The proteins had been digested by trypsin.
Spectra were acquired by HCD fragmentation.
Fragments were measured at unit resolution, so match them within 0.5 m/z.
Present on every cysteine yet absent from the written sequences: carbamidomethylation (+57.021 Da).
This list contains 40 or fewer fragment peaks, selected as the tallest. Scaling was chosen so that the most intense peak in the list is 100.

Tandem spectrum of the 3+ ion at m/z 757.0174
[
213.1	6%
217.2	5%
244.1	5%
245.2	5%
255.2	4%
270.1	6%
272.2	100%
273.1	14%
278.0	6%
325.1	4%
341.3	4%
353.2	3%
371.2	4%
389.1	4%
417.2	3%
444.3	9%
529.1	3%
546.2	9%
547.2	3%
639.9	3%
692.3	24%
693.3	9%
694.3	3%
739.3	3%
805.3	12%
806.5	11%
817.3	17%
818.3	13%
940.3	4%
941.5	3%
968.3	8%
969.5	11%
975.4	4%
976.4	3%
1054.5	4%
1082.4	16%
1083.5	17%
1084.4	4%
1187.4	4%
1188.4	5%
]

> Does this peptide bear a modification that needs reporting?
None.

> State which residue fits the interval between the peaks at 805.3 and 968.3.
That is a gap of 163.0, so it matches tyrosine (Y) (residue mass 163.1).

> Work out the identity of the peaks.
y2 272.2 | b5 692.3 | y7 817.3 | b8 1082.4 | b6 805.3 | y10 2+ 546.2 | b5 isotope 693.3 | b7 968.3 | a8 1054.5 | y11 1187.4 | y9 975.4 | a3 389.1 | b3 417.2

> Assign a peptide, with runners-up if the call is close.
#1 RFICDIYNPDGTPFEGDPR (very strong, 99%)

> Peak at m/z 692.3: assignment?
At m/z 692.3: b5, corresponding to the first 5 residues (RFICD), charge 1+.